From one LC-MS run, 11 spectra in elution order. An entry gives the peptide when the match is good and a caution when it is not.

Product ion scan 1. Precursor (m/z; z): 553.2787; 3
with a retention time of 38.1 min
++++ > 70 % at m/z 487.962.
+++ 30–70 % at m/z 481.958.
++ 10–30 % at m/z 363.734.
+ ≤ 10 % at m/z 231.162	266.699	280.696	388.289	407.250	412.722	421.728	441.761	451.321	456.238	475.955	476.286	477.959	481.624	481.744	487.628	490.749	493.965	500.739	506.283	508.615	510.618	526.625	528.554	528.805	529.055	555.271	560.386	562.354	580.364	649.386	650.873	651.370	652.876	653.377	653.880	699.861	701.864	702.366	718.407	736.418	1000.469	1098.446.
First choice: [TMTpro]-RVPS[Phospho]SS[Phospho]EK[TMTpro]
Reliability: almost certain
Formula: C52[13C]14H116N14[15N]4O26P2
Theoretical neutral mass: 1656.8134 Da
Matched intensity: 22%
Cleavages seen: 6 of 7
Protein's organism: Plasmodium falciparum
Fragment ions: {"451.321": "y1", "580.364": "y2", "1098.446": "y6", "231.162": "b1^2+", "560.386": "b2", "280.696": "b2^2+", "412.722": "b4^2+", "456.238": "b5^2+", "562.354": "y2-18", "649.386": "y3-98", "736.418": "y4-98", "1000.469": "y6-98", "500.739": "y6-98^2+", "363.734": "b4-98^2+", "407.250": "b5-98^2+", "490.749": "b6-98^2+", "555.271": "b7-98^2+"}

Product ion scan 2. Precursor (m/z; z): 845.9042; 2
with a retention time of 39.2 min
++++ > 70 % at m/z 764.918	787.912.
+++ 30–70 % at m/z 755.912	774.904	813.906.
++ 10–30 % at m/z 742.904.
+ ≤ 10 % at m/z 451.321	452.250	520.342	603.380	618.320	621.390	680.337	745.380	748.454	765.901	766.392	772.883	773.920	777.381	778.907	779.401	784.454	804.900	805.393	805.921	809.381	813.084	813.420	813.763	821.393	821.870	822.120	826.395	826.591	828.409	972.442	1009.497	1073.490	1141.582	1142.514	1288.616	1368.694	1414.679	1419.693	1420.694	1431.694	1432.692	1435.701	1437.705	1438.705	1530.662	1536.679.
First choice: [TMTpro]-M[Oxidation]NNEYTS[Phospho]K[TMTpro]
Reliability: highly likely
Formula: C56[13C]14H114N13[15N]4O26PS
Theoretical neutral mass: 1689.7930 Da
Matched intensity: 19%
Cleavages seen: 6 of 7
Protein's organism: Plasmodium falciparum
Fragment ions: {"451.321": "y1", "618.320": "y2", "452.250": "b1", "680.337": "b3", "809.381": "b4", "972.442": "b5", "1073.490": "b6", "520.342": "y2-98", "621.390": "y3-98", "784.454": "y4-98", "1141.582": "y7-98", "745.380": "b4-64", "1009.497": "b6-64", "1142.514": "b7-98", "813.906": "prec-64^2+"}

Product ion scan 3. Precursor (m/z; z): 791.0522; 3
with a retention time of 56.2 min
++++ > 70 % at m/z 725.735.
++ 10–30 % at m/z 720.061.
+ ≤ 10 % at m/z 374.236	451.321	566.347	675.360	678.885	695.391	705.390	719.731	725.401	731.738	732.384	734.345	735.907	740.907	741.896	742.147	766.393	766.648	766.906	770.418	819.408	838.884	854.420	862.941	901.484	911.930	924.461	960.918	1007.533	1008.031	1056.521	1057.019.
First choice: [TMTpro]-S[Phospho]YVS[Phospho]NK[TMTpro]NDEDK[TMTpro]
Reliability: highly likely
Not ruled out: [TMTpro]-SY[Phospho]VS[Phospho]NK[TMTpro]NDEDK[TMTpro] - less likely
Too few site-determining ions to place the modification firmly.
Formula: C77[13C]21H160N18[15N]6O38P2
Theoretical neutral mass: 2370.1327 Da
Matched intensity: 17%
Cleavages seen: 7 of 10
Protein's organism: Plasmodium falciparum
Fragment ions (first sequence): {"451.321": "y1", "566.347": "y2", "695.391": "y3", "924.461": "y5", "678.885": "y6^2+", "735.907": "y7^2+", "819.408": "y8^2+", "734.345": "b3", "838.884": "b8^2+", "960.918": "b10^2+", "770.418": "y8-98^2+", "901.484": "y10-98^2+", "675.360": "b6-98^2+", "732.384": "b7-98^2+", "854.420": "b9-98^2+", "911.930": "b10-98^2+"}

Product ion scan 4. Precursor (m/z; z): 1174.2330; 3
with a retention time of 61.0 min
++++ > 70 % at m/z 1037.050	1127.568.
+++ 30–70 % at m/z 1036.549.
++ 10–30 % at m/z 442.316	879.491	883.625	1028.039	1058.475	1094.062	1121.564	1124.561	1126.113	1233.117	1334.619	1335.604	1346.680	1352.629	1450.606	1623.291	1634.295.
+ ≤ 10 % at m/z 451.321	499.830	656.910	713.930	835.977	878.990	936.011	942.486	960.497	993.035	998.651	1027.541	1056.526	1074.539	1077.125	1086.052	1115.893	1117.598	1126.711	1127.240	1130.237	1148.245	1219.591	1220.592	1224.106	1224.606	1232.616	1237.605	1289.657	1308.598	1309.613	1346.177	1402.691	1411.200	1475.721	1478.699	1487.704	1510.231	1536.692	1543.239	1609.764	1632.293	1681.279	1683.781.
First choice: [TMTpro]-TS[Phospho]EENINYNSNNSNENSVQDK[TMTpro]K[TMTpro]
Reliability: about even
Not ruled out: [TMTpro]-T[Phospho]SEENINYNSNNSNENSVQDK[TMTpro]K[TMTpro] - less likely
Too few site-determining ions to place the modification firmly.
Protein's organism: Plasmodium falciparum
Fragment ions (first sequence): {"451.321": "y1", "883.625": "y2", "442.316": "y2^2+", "998.651": "y3", "499.830": "y3^2+", "1126.711": "y4", "656.910": "y6^2+", "713.930": "y7^2+", "878.990": "y10^2+", "936.011": "y11^2+", "993.035": "y12^2+", "1036.549": "y13^2+", "1058.475": "b6", "1027.541": "y13-18^2+", "1028.039": "y13-17^2+", "960.497": "b6-98", "1074.539": "b7-98", "1237.605": "b8-98", "879.491": "y10^2+ isotope", "1037.050": "y13^2+ isotope"}

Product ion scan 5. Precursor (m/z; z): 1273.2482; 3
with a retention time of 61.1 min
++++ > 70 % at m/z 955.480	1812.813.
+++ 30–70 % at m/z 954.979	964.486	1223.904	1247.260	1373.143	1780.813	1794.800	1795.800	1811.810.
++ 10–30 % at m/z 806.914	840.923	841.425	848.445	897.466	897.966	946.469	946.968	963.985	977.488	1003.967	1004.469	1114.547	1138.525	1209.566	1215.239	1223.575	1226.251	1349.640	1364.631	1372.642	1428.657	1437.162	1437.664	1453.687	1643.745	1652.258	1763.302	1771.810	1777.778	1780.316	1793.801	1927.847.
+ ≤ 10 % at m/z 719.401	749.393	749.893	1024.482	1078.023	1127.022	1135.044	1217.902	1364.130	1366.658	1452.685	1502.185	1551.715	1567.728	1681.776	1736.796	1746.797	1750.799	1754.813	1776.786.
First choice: [TMTpro]-NSNVEEHLRNNS[Phospho]IDMNNSNINNYTNQQTR
Reliability: highly likely
Formula: C144[13C]7H243N50[15N]2O60PS
Theoretical neutral mass: 3816.7196 Da
Matched intensity: 48%
Cleavages seen: 10 of 28
Fragment ions: {"1024.482": "y8", "1138.525": "y9", "1452.685": "y12", "1811.810": "y15", "719.401": "b4", "848.445": "b5", "977.488": "b6", "1114.547": "b7", "749.393": "b10^2+", "1003.967": "b14^2+", "1643.745": "b25^2+", "1793.801": "y15-18", "1794.800": "y15-17", "840.923": "b12-98^2+", "897.466": "b13-98^2+", "954.979": "b14-98^2+", "749.893": "b10^2+ isotope", "841.425": "b12-98^2+ isotope", "897.966": "b13-98^2+ isotope", "955.480": "b14-98^2+ isotope", "1004.469": "b14^2+ isotope", "1453.687": "y12 isotope", "1795.800": "y15-17 isotope", "1812.813": "y15 isotope"}

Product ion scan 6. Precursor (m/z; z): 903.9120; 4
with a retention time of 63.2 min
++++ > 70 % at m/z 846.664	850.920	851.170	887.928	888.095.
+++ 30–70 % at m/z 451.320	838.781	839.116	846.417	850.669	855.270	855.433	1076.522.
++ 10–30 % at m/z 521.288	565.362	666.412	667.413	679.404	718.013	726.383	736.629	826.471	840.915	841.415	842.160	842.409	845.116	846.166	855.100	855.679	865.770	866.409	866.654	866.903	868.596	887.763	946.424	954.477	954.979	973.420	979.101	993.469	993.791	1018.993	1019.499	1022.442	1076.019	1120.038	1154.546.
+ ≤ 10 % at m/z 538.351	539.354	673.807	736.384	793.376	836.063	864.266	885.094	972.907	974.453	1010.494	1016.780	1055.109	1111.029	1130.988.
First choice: [TMTpro]-TDTHTNIHNINDNIENSSS[Phospho]QS[Phospho]FNNK[TMTpro]
Reliability: less likely
Not ruled out: [TMTpro]-TDTHTNIHNINDNIENSS[Phospho]SQS[Phospho]FNNK[TMTpro] - less likely; [TMTpro]-TDTHTNIHNINDNIENS[Phospho]SSQS[Phospho]FNNK[TMTpro] - less likely
Too few site-determining ions to place the modification firmly.
Protein's organism: Plasmodium falciparum
Fragment ions (first sequence): {"451.320": "y1", "565.362": "y2", "679.404": "y3", "826.471": "y4", "993.469": "y5", "521.288": "b2", "726.383": "b10^2+", "840.915": "b12^2+", "954.477": "b14^2+", "1018.993": "b15^2+", "1076.019": "b16^2+", "1010.494": "b15-17^2+", "1111.029": "b17-17^2+", "1154.546": "b18-17^2+", "841.415": "b12^2+ isotope", "954.979": "b14^2+ isotope", "1076.522": "b16^2+ isotope"}

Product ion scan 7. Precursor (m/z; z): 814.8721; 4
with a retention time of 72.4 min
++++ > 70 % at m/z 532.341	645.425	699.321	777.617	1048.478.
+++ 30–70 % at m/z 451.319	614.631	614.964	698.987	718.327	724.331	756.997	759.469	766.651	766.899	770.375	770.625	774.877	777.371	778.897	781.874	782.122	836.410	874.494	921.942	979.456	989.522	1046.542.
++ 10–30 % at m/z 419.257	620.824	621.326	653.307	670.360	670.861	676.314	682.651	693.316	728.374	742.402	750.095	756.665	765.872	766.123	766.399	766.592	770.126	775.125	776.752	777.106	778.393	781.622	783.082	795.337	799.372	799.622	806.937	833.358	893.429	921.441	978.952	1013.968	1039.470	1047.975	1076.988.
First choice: [TMTpro]-NILNDDGSS[Phospho]DGNDTDVHSM[Oxidation]FDRK[TMTpro]
Reliability: more likely than not
Not ruled out: [TMTpro]-NILNDDGS[Phospho]SDGNDTDVHSM[Oxidation]FDRK[TMTpro] - less likely
Too few site-determining ions to place the modification firmly.
Protein's organism: Plasmodium falciparum
Fragment ions (first sequence): {"451.319": "y1", "620.824": "y7^2+", "670.360": "y8^2+", "778.393": "y10^2+", "921.441": "y13^2+", "614.631": "y13^3+", "978.952": "y14^2+", "419.257": "b1", "532.341": "b2", "645.425": "b3", "759.469": "b4", "874.494": "b5", "989.522": "b6", "1046.542": "b7", "614.964": "y13^3+ isotope", "621.326": "y7^2+ isotope", "670.861": "y8^2+ isotope", "778.897": "y10^2+ isotope", "921.942": "y13^2+ isotope", "979.456": "y14^2+ isotope"}

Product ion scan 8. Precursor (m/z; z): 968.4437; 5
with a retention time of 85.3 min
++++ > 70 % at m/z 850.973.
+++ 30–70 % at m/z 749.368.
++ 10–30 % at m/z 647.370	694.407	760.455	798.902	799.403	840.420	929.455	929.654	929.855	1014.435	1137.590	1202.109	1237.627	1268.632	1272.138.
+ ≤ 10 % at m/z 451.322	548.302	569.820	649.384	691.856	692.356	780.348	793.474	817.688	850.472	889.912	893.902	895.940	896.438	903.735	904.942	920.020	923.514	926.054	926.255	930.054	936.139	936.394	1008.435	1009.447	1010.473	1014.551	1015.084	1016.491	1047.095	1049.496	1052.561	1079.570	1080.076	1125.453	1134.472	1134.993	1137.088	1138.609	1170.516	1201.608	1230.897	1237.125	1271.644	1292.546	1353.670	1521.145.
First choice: [TMTpro]-QDVLYETDK[TMTpro]PQTMDEAS[Phospho]YEET[Phospho]VDEDAHHVNEK[TMTpro]
Reliability: highly likely
Not ruled out: [TMTpro]-QDVLYETDK[TMTpro]PQTMDEASY[Phospho]EET[Phospho]VDEDAHHVNEK[TMTpro] - less likely
Too few site-determining ions to place the modification firmly.
Formula: C182[13C]21H314N44[15N]6O79P2S
Theoretical neutral mass: 4837.1813 Da
Matched intensity: 62%
Cleavages seen: 18 of 31
Protein's organism: Plasmodium falciparum
Fragment ions (first sequence): {"451.322": "y1", "694.407": "y3", "793.474": "y4", "569.820": "y7^2+", "691.856": "y9^2+", "749.368": "y10^2+", "798.902": "y11^2+", "548.302": "b2", "647.370": "b3", "760.455": "b4", "923.514": "b5", "1052.561": "b6", "1268.632": "b8", "850.973": "b9^2+", "1079.570": "b13^2+", "1137.088": "b14^2+", "1201.608": "b15^2+", "1237.125": "b16^2+", "840.420": "y12-98^2+", "904.942": "y13-98^2+", "1009.447": "y14-18^2+", "1271.644": "b17-98^2+", "649.384": "int(TDK[TMTpro])", "692.356": "y9^2+ isotope", "799.403": "y11^2+ isotope", "1080.076": "b13^2+ isotope", "1137.590": "b14^2+ isotope", "1202.109": "b15^2+ isotope", "1237.627": "b16^2+ isotope", "1272.138": "b17-98^2+ isotope"}

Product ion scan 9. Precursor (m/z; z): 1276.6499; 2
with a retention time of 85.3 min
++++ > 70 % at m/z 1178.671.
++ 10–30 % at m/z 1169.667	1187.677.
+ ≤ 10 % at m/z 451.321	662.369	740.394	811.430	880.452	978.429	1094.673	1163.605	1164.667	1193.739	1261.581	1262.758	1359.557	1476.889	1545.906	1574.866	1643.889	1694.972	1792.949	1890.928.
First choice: [TMTpro]-IEDK[TMTpro]VS[Phospho]TIS[Phospho]AC[Carbamidomethyl]EK[TMTpro]
Reliability: highly likely
Not ruled out: [TMTpro]-IEDK[TMTpro]VST[Phospho]IS[Phospho]AC[Carbamidomethyl]EK[TMTpro] - less likely
Too few site-determining ions to place the modification firmly.
Formula: C85[13C]21H183N19[15N]6O39P2S
Theoretical neutral mass: 2551.2828 Da
Matched intensity: 21%
Cleavages seen: 7 of 12
Protein's organism: Plasmodium falciparum
Fragment ions (first sequence): {"451.321": "y1", "740.394": "y3", "811.430": "y4", "978.429": "y5", "1359.557": "y8", "1890.928": "y10", "662.369": "b3", "1094.673": "b4", "1193.739": "b5", "1574.866": "b8", "880.452": "y5-98", "1261.581": "y8-98", "1792.949": "y10-98", "1262.758": "b6-98", "1476.889": "b8-98", "1643.889": "b9-98"}

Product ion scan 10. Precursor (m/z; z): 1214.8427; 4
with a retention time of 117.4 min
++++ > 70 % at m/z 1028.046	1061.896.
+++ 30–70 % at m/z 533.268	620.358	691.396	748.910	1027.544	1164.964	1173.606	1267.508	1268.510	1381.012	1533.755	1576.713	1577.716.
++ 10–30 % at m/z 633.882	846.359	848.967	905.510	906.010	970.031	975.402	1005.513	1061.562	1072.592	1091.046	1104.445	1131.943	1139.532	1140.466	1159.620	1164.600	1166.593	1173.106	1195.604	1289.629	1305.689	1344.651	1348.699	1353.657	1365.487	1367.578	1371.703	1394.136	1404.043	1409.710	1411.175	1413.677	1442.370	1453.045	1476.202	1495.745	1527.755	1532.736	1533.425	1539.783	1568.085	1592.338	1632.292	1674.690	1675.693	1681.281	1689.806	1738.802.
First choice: [TMTpro]-VTDVK[TMTpro]DDDSLLEDQYSFGNK[TMTpro]PIVYEEES[Phospho]DAGETR
Reliability: almost certain
Formula: C189[13C]21H327N44[15N]6O78P
Theoretical neutral mass: 4855.3423 Da
Matched intensity: 58%
Cleavages seen: 13 of 33
Protein's organism: Plasmodium falciparum
Fragment ions: {"533.268": "y5", "1365.487": "y11", "1674.690": "y14", "1139.532": "y17^2+", "620.358": "b3", "633.882": "b6^2+", "691.396": "b7^2+", "748.910": "b8^2+", "848.967": "b10^2+", "905.510": "b11^2+", "970.031": "b12^2+", "1027.544": "b13^2+", "1173.106": "b15^2+", "1061.562": "b20^3+", "846.359": "y8-98", "975.402": "y9-98", "1104.445": "y10-98", "1267.508": "y11-98", "1576.713": "y14-98", "1164.600": "b15-17^2+", "906.010": "b11^2+ isotope", "1028.046": "b13^2+ isotope", "1061.896": "b20^3+ isotope", "1173.606": "b15^2+ isotope", "1268.510": "y11-98 isotope", "1577.716": "y14-98 isotope", "1675.693": "y14 isotope"}

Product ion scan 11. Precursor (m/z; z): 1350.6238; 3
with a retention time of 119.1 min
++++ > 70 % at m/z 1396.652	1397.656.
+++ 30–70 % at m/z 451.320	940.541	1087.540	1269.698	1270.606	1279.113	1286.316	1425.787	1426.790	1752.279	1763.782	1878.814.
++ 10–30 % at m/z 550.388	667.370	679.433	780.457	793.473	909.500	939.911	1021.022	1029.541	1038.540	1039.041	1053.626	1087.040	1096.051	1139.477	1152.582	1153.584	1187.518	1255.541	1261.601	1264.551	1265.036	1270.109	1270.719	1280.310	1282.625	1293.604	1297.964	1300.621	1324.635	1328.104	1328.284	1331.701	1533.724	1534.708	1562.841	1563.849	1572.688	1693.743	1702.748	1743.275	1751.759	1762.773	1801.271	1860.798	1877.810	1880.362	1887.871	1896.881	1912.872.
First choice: [TMTpro]-NTFLENEEDHNDDNSS[Phospho]ELHGVSEIFNEVK[TMTpro]
Reliability: about even
Not ruled out: [TMTpro]-NTFLENEEDHNDDNS[Phospho]SELHGVSEIFNEVK[TMTpro] - about even
Too few site-determining ions to place the modification firmly.
Protein's organism: Plasmodium falciparum
Fragment ions (first sequence): {"451.320": "y1", "550.388": "y2", "679.433": "y3", "793.473": "y4", "940.541": "y5", "1053.626": "y6", "1269.698": "y8", "1425.787": "y10", "1562.841": "y11", "667.370": "b3", "780.457": "b4", "909.500": "b5", "1152.582": "b7", "1396.652": "b9", "1533.724": "b10", "1762.773": "b12", "1877.810": "b13", "1860.798": "b13-17", "1397.656": "b9 isotope", "1426.790": "y10 isotope", "1563.849": "y11 isotope", "1763.782": "b12 isotope", "1878.814": "b13 isotope"}

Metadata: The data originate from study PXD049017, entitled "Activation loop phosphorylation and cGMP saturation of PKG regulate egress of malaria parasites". The sample originates from Plasmodium falciparum 3D7. The study examines how stimulation loop phosphorylation (T695) and cGMP binding regulate the Plasmodium falciparum cGMP-dependent protein kinase PKG during egress. Schizonts from a PKG-GFP control line and rapamycin-treated T695A and T695E mutant lines were synchronised with compound 2, released for 15 minutes, and profiled by TMTpro 18-plex phosphoproteomics. All conditions are mixed in each run. The sample: strain: 3D7; material: schizonts; treatment: compound 2 for 2 h then washout for 15 min; extract: phosphopeptides (SMOAC TiO2 and Fe-NTA), high pH reversed-phase fraction; tmt mix: PKG-GFP control, pkg T695A and pkg T695E lines (rapamycin treated), 3 biological x 2 technical replicates; fraction: 4. Enzyme: trypsin. Instrument: Orbitrap Eclipse (fragmentation by CID).